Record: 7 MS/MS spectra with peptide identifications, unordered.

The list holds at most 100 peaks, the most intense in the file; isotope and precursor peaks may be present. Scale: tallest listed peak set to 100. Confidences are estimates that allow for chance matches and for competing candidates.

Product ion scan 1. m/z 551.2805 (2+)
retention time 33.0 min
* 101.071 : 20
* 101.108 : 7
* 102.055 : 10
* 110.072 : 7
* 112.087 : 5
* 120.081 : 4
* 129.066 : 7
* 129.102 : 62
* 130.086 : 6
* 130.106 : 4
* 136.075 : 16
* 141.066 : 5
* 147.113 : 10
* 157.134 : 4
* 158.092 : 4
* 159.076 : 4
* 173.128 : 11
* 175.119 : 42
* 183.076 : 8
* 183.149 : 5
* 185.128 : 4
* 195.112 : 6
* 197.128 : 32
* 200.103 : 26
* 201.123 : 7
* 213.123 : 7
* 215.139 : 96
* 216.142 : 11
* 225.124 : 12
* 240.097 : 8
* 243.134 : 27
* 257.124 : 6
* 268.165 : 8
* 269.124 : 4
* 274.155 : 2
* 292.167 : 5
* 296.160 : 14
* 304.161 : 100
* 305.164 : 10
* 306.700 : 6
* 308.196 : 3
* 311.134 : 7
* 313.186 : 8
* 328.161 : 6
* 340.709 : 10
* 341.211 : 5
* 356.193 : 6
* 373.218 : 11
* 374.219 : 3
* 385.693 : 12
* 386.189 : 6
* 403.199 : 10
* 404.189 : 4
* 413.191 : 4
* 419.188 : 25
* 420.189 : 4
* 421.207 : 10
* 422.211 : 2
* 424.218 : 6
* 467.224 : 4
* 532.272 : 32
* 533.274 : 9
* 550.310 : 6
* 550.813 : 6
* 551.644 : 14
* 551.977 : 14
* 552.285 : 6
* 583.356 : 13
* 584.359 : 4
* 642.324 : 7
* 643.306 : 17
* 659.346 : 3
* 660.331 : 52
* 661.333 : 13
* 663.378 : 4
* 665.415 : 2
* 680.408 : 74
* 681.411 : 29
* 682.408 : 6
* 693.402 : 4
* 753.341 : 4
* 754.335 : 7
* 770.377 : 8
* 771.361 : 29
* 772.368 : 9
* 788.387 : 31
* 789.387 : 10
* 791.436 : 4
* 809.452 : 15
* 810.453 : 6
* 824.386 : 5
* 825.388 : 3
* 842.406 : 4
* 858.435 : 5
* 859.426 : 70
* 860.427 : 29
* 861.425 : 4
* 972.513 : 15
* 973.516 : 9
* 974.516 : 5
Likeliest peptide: ELAQQLN(deam)ER (prob. 0.99)
Mods: deamidation on N7
Formula: C45H76N14O18
Theoretical neutral mass: 1100.5462 Da
Error: +0.2 ppm
Peaks accounted for: y2+ (304.161); a2+ (215.139); y7+ (859.426); y5+ (660.331); y1+ (175.119); y4+ (532.272); y6+ (788.387); y7+ 13C (860.427); y6-NH3+ (771.361); b2+ (243.134); internal AQ (200.103); y3+ (419.188); imm(Q) (101.071); y5-NH3+ (643.306); y8+ (972.513); b3-H2O+ (296.160); y5+ 13C (661.333); b2-H2O+ (225.124); y6-H2O++ (385.693); a2+ 13C (216.142); y2+ 13C (305.164); a1+ (102.055); y7-H2O++ (421.207); y6+ 13C (789.387); y6-NH3+ 13C (772.368); y8+ 13C (973.516); y4+ 13C (533.274); internal LAQ (313.186); y6-H2O+ (770.377); y5-H2O+ (642.324); internal AQQ (328.161); b4-H2O+ (424.218); y6-NH3++ (386.189); internal QQ (257.124); imm(R-NH3) (112.087); y8+ 13C2 (974.516); y1-NH3+ (158.092); y7+ 13C2 (861.425); internal LA (185.128); y3+ 13C (420.189); internal LA-CO (157.134); y7-NH3+ (842.406)

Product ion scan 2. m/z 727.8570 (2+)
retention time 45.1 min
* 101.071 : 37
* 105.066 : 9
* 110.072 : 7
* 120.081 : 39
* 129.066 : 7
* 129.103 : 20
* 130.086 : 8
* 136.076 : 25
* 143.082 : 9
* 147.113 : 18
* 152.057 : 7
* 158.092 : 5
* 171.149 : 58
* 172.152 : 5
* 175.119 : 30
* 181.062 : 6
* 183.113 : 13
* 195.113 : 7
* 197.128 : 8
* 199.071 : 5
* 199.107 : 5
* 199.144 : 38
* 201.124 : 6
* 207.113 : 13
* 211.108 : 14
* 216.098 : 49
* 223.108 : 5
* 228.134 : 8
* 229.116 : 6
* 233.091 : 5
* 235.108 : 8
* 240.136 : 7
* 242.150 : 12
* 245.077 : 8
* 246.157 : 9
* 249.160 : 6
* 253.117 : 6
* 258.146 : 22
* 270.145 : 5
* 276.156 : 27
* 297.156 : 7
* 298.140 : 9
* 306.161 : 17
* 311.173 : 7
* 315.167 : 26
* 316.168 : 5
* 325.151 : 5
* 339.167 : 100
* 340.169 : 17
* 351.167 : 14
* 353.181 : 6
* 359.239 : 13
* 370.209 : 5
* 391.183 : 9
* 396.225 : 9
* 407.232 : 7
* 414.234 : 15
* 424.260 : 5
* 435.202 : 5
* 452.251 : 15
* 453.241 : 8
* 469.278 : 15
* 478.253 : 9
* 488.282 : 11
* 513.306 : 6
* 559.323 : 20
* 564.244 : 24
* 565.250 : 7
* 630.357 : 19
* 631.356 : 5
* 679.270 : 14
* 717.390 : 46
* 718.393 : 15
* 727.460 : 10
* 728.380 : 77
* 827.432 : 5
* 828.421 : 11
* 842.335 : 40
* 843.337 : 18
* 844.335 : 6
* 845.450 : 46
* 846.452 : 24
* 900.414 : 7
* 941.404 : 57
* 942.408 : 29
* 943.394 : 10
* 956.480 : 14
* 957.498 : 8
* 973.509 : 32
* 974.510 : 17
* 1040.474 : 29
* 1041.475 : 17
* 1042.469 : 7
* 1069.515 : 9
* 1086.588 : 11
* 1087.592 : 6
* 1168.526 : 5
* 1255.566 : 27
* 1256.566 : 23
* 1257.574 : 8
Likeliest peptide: VVSQVVYDEEMR isolated at M+1 (prob. 0.99)
Mods: none
Formula: C62H100N16O22S
Theoretical neutral mass: 1452.6919 Da
Peaks accounted for: a2+ (171.149); y7+ (941.404); y6+ (842.335); b2+ (199.144); imm(Q) (101.071); y1+ (175.119); y7+ 13C (942.408); y8+ (1040.474); y10+ (1255.566); internal VSQ (315.167); imm(Y) (136.076); y4+ (564.244); y10+ 13C (1256.566); y6+ 13C (843.337); y8+ 13C (1041.475); y2+ (306.161); b4+ (414.234); y5+ (679.270); b4-H2O+ (396.225); y10+ 13C2 (1257.574); y4+ 13C (565.250); internal VSQ-H2O (297.156); b5+ (513.306); y6+ 13C2 (844.335); y9+ (1168.526); a2+ 13C (172.152); internal VSQ 13C (316.168); y3+ (435.202); y1-NH3+ (158.092)

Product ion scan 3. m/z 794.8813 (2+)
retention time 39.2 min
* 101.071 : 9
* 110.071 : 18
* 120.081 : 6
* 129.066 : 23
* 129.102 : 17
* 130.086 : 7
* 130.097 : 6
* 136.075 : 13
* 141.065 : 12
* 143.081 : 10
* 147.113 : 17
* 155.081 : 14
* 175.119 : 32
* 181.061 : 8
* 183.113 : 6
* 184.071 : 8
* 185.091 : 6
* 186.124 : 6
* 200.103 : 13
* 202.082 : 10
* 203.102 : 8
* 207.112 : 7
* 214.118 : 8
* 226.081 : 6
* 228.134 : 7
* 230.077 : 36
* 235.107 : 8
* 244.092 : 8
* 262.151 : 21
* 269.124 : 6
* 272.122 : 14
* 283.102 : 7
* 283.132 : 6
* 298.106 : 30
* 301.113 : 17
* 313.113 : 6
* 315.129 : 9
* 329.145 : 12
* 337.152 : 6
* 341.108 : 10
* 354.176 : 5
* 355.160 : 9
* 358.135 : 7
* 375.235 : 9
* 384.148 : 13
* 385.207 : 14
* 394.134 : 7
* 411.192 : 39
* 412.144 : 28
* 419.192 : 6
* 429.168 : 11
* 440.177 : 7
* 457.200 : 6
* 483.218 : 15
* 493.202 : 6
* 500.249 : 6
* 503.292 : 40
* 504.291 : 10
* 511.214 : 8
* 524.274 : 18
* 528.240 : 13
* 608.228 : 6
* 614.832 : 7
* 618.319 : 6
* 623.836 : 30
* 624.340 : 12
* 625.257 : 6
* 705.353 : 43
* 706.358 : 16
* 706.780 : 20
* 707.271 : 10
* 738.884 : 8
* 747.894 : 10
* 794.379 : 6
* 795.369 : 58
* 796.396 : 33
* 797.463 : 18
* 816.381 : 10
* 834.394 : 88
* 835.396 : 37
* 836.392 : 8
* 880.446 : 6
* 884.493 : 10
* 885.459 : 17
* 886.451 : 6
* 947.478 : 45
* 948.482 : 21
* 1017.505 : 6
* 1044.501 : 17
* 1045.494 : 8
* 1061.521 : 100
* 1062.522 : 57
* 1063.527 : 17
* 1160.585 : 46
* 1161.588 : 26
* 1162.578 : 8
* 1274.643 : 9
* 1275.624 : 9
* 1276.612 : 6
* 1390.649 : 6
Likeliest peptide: AGAN(deam)NVNIESDQISR (prob. 0.95)
Mods: deamidation on N4
Formula: C63H105N21O27
Theoretical neutral mass: 1587.7489 Da
Error: -0.5 ppm
Peaks accounted for: y9+ (1061.521); y7+ (834.394); y9+ 13C (1062.522); y10+ (1160.585); y8+ (947.478); y6+ (705.353); y4+ (503.292); y7+ 13C (835.396); internal N(deam)N (230.077); y1+ (175.119); b4-NH3+ (298.106); b5-NH3+ (412.144); y10+ 13C (1161.588); b2+ (129.066); y2+ (262.151); y8+ 13C (948.482); y9-NH3+ (1044.501); y9+ 13C2 (1063.527); internal AN(deam)N (301.113); y6+ 13C (706.358); b6+ (528.240); b3+ (200.103); internal N(deam)NV (329.145); b5+ (429.168); internal N(deam)N-CO (202.082); y7-H2O+ (816.381); y4+ 13C (504.291); a2+ (101.071); y3+ (375.235); y11+ (1274.643); b4+ (315.129); internal DQ (244.092); internal NV (214.118); b6-NH3+ (511.214); internal NI (228.134); internal GAN(deam)N (358.135); internal NV-CO (186.124); y5+ (618.319); b7-NH3+ (625.257); a6+ (500.249)

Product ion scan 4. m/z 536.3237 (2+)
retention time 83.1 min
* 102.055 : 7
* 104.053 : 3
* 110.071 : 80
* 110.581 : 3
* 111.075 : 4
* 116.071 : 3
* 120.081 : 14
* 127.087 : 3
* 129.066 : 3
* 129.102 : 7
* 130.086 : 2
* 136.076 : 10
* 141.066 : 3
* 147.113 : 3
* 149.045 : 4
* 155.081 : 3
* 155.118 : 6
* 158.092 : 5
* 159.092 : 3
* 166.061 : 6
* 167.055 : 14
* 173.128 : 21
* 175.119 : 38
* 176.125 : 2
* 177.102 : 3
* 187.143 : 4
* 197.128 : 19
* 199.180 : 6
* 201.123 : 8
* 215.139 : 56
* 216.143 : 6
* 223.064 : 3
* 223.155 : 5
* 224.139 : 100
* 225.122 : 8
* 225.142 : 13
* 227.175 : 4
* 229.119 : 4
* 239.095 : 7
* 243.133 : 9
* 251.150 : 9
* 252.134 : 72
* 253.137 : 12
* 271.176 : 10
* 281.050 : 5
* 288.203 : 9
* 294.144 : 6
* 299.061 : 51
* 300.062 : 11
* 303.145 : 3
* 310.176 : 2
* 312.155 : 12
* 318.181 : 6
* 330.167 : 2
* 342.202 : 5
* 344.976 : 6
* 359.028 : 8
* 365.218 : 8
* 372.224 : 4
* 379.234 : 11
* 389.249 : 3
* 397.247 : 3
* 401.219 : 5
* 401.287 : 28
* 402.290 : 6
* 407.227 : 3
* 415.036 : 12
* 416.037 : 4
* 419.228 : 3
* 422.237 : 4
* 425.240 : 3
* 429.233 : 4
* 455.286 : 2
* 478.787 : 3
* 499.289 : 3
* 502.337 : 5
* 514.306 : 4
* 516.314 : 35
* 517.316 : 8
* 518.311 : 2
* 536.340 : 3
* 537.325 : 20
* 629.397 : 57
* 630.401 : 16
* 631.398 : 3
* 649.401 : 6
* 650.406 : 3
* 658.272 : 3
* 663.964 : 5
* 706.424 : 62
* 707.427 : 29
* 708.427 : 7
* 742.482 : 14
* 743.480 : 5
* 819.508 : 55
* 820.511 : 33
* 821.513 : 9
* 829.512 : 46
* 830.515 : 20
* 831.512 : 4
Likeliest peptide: ELSIIDLLR (prob. 0.99)
Mods: none
Formula: C48H86N12O15
Theoretical neutral mass: 1070.6336 Da
Error: -0.7 ppm
Peaks accounted for: y5+ (629.397); a2+ (215.139); y7+ (829.512); y1+ (175.119); y4+ (516.314); y3+ (401.287); y7+ 13C (830.515); y5+ 13C (630.401); y6+ (742.482); b3-H2O+ (312.155); y2-NH3+ (271.176); y2+ (288.203); b2+ (243.133); y4+ 13C (517.316); b2-H2O+ (225.122); a1+ (102.055); a2+ 13C (216.143); y3+ 13C (402.290); internal IID (342.202); y1-NH3+ (158.092); y6+ 13C (743.480); y7+ 13C2 (831.512); internal SIID (429.233); y5+ 13C2 (631.398); y4-NH3+ (499.289); b4-H2O+ (425.240); b3+ (330.167); internal IIDL (455.286)

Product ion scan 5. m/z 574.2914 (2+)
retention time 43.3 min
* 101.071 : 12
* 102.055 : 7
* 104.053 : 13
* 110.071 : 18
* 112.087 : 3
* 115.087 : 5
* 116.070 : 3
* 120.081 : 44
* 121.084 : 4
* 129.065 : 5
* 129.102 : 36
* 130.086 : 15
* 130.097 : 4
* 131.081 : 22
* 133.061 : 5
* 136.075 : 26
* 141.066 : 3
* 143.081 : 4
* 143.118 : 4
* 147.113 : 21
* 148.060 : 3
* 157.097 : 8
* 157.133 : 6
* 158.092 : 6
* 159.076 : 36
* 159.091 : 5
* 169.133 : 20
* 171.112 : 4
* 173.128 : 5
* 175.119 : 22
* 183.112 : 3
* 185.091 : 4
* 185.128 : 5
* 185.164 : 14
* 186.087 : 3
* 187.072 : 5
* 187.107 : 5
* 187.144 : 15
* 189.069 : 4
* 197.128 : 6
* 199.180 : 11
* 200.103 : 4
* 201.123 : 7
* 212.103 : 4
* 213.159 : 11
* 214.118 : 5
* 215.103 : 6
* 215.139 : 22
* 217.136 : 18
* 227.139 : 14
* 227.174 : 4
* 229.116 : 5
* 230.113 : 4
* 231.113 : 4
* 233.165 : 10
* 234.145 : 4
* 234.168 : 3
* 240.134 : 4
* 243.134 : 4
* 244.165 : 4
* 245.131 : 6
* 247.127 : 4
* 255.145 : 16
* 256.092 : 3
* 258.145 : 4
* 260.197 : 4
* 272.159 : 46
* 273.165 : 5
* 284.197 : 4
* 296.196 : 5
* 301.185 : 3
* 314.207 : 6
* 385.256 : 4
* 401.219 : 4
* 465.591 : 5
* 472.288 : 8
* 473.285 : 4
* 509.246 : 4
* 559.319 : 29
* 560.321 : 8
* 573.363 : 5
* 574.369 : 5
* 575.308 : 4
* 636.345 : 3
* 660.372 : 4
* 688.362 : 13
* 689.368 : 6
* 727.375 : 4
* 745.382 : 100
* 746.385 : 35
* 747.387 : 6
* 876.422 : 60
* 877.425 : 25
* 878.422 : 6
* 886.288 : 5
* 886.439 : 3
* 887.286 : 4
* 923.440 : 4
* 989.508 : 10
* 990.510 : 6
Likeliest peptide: SALMGESSLPR (prob. 0.99)
Mods: none
Formula: C47H82N14O17S
Theoretical neutral mass: 1146.5703 Da
Error: -1.8 ppm
Peaks accounted for: y7+ (745.382); b3+ (272.159); b2+ (159.076); y7+ 13C (746.385); y5+ (559.319); y1+ (175.119); a2+ (131.081); internal LM-CO (217.136); y2-NH3+ (255.145); y6+ (688.362); imm(M) (104.053); y9+ (989.508); y4+ (472.288); y5+ 13C (560.321); imm(E) (102.055); internal SL (201.123); y9+ 13C (990.510); y7+ 13C2 (747.387); internal LM (245.131); y6+ 13C (689.368); internal AL-CO (157.133); y1-NH3+ (158.092); b3+ 13C (273.165); internal SL-CO (173.128); internal AL (185.128); internal GE (187.072); a3+ (244.165); internal MG (189.069); y3+ (385.256); y7-H2O+ (727.375); internal SL-H2O (183.112); imm(R-NH3) (112.087); b2-H2O+ (141.066)

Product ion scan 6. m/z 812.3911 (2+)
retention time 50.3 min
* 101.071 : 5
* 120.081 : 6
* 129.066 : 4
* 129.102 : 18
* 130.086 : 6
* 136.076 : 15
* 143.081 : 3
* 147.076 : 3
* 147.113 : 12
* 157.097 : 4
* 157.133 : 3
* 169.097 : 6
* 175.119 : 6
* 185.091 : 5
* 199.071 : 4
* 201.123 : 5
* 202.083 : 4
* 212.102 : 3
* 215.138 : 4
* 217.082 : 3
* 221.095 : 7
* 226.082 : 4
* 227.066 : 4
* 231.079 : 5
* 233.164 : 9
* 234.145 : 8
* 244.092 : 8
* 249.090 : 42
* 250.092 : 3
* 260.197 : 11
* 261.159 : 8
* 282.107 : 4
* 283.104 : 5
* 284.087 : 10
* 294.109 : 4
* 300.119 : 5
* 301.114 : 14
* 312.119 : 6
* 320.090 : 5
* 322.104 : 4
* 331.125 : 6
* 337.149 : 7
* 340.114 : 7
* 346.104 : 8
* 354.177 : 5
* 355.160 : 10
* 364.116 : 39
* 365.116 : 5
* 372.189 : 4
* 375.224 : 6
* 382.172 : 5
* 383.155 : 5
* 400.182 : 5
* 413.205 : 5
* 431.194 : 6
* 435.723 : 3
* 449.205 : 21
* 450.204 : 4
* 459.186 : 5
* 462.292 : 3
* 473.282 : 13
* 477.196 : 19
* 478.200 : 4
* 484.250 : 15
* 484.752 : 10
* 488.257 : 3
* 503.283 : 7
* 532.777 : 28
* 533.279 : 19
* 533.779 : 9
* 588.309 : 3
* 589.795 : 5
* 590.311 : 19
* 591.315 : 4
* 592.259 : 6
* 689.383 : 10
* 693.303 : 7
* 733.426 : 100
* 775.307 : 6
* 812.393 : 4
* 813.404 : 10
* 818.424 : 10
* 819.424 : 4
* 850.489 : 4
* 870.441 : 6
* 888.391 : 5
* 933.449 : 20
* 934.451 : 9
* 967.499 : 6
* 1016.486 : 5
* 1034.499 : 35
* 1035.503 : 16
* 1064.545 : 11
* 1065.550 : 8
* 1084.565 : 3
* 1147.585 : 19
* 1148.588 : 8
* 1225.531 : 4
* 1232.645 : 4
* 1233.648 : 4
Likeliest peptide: M(ox)TDIITN(deam)EVSGADLK (prob. 0.99)
Mods: oxidation on M1 and deamidation on N7
Formula: C67H114N16O28S
Theoretical neutral mass: 1622.7709 Da
Error: -2.0 ppm
Peaks accounted for: b2+ (249.090); b3+ (364.116); y10+ (1034.499); a4+ (449.205); y9+ (933.449); y11+ (1147.585); b4+ (477.196); y6+ (590.311); y1-H2O+ (129.102); y10+ 13C (1035.503); y1+ (147.113); y2+ (260.197); y7+ (689.383); y8+ (818.424); y9+ 13C (934.451); y11+ 13C (1148.588); b3-H2O+ (346.104); internal GAD (244.092); y5+ (503.283); a2+ (221.095); y1-NH3+ (130.086); internal SGAD (331.125); y3+ (375.224); b2-CH4SO+ (185.091); b3-CH4SO+ (300.119); b4-H2O+ (459.186); b4-CH4SO+ (413.205); b2-H2O+ (231.079); y10-H2O+ (1016.486); y8+ 13C (819.424); b4+ 13C (478.200); prec++ (812.393); y6+ 13C (591.315); b2+ 13C (250.092)

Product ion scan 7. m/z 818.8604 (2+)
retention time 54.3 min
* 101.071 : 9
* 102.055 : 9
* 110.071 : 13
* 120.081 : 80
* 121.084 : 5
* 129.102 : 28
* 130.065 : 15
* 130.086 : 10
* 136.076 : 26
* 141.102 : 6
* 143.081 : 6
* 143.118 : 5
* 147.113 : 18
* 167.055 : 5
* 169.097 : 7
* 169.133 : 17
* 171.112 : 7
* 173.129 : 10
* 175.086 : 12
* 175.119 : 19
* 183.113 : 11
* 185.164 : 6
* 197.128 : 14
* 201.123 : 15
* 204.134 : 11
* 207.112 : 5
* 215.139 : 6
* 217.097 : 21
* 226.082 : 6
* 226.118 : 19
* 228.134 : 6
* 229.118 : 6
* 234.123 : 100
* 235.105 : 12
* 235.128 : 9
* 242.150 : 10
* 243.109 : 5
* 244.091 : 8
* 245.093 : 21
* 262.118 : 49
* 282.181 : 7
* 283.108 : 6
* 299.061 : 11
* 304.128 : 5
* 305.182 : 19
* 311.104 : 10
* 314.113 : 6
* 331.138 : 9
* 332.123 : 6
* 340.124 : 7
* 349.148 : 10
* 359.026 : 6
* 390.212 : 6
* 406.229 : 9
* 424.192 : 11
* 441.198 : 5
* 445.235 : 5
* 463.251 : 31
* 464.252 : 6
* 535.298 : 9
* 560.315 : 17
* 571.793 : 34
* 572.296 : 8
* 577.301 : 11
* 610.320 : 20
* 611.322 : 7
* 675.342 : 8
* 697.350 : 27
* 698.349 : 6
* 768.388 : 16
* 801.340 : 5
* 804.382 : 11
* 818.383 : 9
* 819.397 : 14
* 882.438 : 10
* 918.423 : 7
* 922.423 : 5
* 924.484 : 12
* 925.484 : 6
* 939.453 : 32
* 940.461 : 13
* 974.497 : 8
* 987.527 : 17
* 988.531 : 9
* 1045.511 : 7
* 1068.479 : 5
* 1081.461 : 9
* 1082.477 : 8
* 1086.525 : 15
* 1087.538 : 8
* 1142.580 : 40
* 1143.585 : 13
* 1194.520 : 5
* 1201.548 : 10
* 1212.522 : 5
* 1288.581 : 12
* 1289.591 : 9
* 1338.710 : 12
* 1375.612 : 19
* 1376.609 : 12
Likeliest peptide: NFSSDFGNASFGTTGK (prob. 0.90)
Mods: none
Formula: C71H101N19O26
Theoretical neutral mass: 1635.7165 Da
Error: -6.3 ppm
Peaks accounted for: a2+ (234.123); imm(F) (120.081); b2+ (262.118); y10+ (939.453); y5+ (463.251); y1-H2O+ (129.102); y7+ (697.350); b2-NH3+ (245.093); y6+ (610.320); y3+ (305.182); y14+ (1375.612); y1+ (147.113); y8+ (768.388); y11+ (1086.525); y10+ 13C (940.461); y14+ 13C (1376.609); y13+ (1288.581); y2+ (204.134); b3+ (349.148); y1-NH3+ (130.086); y12+ (1201.548); y9+ (882.438); y13+ 13C (1289.591); y4+ (406.229); b3-H2O+ (331.138); a2+ 13C (235.128); y6+ 13C (611.322); y7+ 13C (698.349); b3-NH3+ (332.123); y5+ 13C (464.252); y10-NH3+ (922.423); imm(F) 13C (121.084); internal GNA (243.109)

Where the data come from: Source organism: Drosophila melanogaster. Protease used: trypsin. The mass spectrometer used was Q Exactive, with HCD as the fragmentation method.